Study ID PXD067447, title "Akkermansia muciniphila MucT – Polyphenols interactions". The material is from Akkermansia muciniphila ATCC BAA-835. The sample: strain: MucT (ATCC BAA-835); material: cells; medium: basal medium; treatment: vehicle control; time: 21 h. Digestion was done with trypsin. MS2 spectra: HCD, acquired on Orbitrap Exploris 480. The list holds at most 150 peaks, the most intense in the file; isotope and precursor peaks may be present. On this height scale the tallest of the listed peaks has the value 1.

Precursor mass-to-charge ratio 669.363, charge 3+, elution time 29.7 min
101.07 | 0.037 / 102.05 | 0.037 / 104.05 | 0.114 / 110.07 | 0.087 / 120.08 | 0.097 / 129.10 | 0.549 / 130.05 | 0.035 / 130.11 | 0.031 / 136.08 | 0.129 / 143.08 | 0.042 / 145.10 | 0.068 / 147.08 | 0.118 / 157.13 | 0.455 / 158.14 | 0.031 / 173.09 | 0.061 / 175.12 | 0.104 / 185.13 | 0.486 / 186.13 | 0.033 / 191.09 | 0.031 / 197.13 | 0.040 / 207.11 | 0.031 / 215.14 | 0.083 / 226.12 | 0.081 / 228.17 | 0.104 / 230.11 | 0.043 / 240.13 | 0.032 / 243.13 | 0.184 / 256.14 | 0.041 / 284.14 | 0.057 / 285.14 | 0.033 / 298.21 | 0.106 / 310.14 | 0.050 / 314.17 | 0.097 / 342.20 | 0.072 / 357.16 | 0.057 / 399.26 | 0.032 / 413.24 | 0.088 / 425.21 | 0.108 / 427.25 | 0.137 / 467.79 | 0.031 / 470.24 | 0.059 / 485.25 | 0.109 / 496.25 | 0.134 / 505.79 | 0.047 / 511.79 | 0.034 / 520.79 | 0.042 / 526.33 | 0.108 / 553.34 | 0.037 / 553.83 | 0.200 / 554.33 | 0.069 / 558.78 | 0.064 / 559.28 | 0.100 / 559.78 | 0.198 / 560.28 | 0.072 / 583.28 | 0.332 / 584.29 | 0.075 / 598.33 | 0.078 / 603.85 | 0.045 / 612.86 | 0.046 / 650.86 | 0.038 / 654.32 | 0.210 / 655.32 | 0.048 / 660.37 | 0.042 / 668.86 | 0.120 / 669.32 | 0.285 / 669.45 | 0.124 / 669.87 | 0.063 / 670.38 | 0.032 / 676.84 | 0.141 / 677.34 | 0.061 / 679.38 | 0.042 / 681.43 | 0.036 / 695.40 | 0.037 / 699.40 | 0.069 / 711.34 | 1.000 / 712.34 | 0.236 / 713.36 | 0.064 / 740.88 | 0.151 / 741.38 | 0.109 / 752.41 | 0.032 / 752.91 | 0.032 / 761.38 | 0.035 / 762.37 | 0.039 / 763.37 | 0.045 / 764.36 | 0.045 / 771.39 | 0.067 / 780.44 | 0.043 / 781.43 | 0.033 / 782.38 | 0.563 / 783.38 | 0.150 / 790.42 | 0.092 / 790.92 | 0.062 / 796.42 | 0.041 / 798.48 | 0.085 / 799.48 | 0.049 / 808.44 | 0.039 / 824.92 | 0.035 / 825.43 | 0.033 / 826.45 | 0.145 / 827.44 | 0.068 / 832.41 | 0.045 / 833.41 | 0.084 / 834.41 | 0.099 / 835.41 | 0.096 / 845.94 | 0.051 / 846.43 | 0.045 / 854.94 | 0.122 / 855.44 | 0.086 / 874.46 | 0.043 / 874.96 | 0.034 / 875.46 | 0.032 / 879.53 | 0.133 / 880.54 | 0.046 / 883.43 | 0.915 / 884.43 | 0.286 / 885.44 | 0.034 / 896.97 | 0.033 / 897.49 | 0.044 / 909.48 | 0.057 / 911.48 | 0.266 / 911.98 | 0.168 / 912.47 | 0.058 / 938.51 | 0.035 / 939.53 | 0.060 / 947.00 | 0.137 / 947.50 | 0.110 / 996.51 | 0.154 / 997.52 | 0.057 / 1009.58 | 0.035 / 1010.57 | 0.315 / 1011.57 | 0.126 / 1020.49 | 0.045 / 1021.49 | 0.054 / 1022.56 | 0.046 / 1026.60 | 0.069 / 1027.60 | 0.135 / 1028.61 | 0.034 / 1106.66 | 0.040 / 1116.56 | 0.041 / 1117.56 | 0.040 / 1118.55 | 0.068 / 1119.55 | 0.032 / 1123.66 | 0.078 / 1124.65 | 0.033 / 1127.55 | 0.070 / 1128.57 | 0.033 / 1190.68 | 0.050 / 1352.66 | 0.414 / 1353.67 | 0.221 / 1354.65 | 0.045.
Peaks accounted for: 175.12: y1, 425.21: y3, 496.25: y4, 583.28: y5, 654.32: y6, 711.34: y7, 782.38: y8, 883.43: y9, 996.51: y10, 1127.55: y11, 1352.66: y13, 676.84: y13^2, 740.88: y14^2, 790.42: y15^2, 854.94: y16^2, 911.48: y17^2, 947.00: y18^2, 185.13: b2, 298.21: b3, 427.25: b4, 526.33: b5, 879.53: b8, 1010.57: b9, 505.79: b9^2, 1123.66: b10, 612.86: b11^2, 764.36: y8-H2O, 845.94: y16-H2O^2, 603.85: b11-H2O^2, 157.13: a2, 399.26: a4, 145.10: int TA-CO, 173.09: int TA, 197.13: int IT-H2O, 215.14: int IT, 226.12: int PQ, 228.17: int VK, 230.11: int TAG, 243.13: int LE, 314.17: int ALE, 342.20: int LEV, 357.16: int PQM, 413.24: int ALEV, 485.25: int KPQM, 101.07: imm(Q), 102.05: imm(E), 104.05: imm(M), 136.08: imm(Y), 158.14: a2 13C, 186.13: b2 13C, 655.32: y6 13C, 677.34: y13^2 13C, 712.34: y7 13C, 741.38: y14^2 13C, 783.38: y8 13C, 790.92: y15^2 13C, 855.44: y16^2 13C, 880.54: b8 13C, 884.43: y9 13C, 885.44: y9 13C2, 911.98: y17^2 13C, 947.50: y18^2 13C, 997.52: y10 13C, 1011.57: b9 13C, 1124.65: b10 13C, 1128.57: y11 13C, 1353.67: y13 13C
ID: LALEVKPQMITAGASAYSR
ID confidence: 0.99
Other candidates: n/a
Chemical formula: C88H148N24O27S; Theoretical neutral mass: 2005.0666 Da; Explained intensity: 65%; Bonds covered: 16 of 18; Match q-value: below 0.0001; Source protein: Serine hydroxymethyltransferase (glyA, B2UM06); Protein positions: 307-325; Neutral mass: 2005.067 Da